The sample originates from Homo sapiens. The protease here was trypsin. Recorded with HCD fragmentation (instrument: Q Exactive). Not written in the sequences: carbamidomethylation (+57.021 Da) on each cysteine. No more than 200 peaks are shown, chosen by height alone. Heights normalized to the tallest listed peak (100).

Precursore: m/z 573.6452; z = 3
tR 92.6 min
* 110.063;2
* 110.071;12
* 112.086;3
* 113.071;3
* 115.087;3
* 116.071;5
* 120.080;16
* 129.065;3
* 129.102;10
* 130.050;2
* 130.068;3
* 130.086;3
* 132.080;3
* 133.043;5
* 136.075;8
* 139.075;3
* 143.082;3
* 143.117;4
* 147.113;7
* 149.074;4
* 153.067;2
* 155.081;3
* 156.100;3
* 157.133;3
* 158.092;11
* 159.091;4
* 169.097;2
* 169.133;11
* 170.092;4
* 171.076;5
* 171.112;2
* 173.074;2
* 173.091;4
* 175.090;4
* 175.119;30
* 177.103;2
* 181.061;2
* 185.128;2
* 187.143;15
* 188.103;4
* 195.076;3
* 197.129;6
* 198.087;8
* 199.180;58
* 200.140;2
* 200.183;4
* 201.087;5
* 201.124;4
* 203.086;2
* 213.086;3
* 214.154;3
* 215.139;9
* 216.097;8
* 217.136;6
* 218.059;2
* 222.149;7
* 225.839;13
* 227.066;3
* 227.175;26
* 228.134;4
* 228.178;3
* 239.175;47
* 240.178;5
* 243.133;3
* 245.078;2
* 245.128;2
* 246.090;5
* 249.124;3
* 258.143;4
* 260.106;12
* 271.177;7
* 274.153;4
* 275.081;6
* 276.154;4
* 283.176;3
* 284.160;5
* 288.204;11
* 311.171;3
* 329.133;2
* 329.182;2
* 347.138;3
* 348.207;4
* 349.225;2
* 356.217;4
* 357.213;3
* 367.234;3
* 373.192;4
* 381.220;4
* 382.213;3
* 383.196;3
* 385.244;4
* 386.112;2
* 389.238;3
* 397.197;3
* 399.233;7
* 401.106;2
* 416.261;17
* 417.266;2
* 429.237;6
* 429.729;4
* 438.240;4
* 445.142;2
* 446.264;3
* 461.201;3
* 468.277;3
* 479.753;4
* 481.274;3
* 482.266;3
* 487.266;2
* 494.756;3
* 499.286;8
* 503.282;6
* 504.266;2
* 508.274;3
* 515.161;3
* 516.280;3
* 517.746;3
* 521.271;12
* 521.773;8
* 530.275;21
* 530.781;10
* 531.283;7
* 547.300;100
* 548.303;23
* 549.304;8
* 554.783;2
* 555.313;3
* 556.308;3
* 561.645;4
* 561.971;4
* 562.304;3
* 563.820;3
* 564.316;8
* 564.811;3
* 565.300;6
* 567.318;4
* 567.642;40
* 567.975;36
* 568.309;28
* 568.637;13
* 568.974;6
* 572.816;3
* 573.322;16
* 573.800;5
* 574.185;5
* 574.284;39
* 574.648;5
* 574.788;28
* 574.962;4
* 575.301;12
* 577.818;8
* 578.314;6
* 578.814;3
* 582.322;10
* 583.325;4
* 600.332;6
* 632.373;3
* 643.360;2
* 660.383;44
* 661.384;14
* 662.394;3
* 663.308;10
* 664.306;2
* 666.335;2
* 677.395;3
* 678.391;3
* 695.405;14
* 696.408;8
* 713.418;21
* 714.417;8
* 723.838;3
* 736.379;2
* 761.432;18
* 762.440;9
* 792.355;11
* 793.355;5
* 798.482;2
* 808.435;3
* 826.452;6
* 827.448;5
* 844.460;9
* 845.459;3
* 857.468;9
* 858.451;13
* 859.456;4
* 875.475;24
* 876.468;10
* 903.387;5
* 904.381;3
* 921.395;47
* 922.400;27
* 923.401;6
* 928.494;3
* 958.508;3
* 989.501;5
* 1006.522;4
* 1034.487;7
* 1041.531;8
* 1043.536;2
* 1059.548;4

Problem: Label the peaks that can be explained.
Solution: y1 +R (175.119) | y2 +L (288.204) | y3 +Q (416.261) | y4 +M (547.300) | y4++ (274.153) | y5 +I (660.383) | y6 +T (761.432) | y6++ (381.220) | y7 +N (875.475) | y7++ (438.240) | y8 +M (1006.522) | b8 (713.418) | b8++ (357.213) | b9 +M (844.460) | b10 +N (958.508) | b10++ (479.753) | b11 +T (1059.548) | b11++ (530.275) | y1-NH3 (158.092) | y2-NH3 (271.177) | y3-NH3 (399.233) | y5-NH3 (643.360) | y7-H2O (857.468) | y7-NH3 (858.451) | y7-H2O++ (429.237) | y7-NH3++ (429.729) | y8-NH3 (989.501) | y8-H2O++ (494.756) | b2-NH3 (169.097) | b3-H2O++ (113.071) | b5-H2O++ (177.103) | b6-NH3 (482.266) | b7-H2O (582.322) | b8-H2O (695.405) | b8-H2O++ (348.207) | b9-H2O (826.452) | b11-H2O (1041.531) | b11-H2O++ (521.271) | b12-H2O++ (577.818) | prec-H2O+++ (567.642) | GA internal (129.065) | TL-CO internal (187.143) | NT-CO internal (188.103) | TL-H2O internal (197.129) | NT-H2O internal (198.087) | AK internal (200.140) | TL internal (215.139) | NT internal (216.097) | LM-CO internal (217.136) | LM internal (245.128) | MN internal (246.090) | MQ internal (260.106) | NTI-H2O internal (311.171) | NTI internal (329.182) | MNT internal (347.138) | imm(R-NH3) (112.086) | y3 isotope (417.266) | b11-H2O++ isotope (521.773) | b11++ isotope (530.781) | b11++ 2nd isotope (531.283) | y4 isotope (548.303) | y4 2nd isotope (549.304) | prec-H2O+++ isotope (567.975) | prec-H2O+++ 2nd isotope (568.309) | b12-H2O++ isotope (578.314) | b12-H2O++ 2nd isotope (578.814) | b7-H2O isotope (583.325) | y5 isotope (661.384) | b8-H2O isotope (696.408) | b8 isotope (714.417) | y6 isotope (762.440) | b9-H2O isotope (827.448) | b9 isotope (845.459) | y7-NH3 isotope (859.456)

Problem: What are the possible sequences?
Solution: GKGGAKTLMNTIMQLR
Certainty: 90%
Also possible: none in contention

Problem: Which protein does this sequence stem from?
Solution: SWI/SNF-related matrix-associated actin-dependent regulator of chromatin subfamily A member 2 (SMARCA2, P51531), residues 998 to 1013.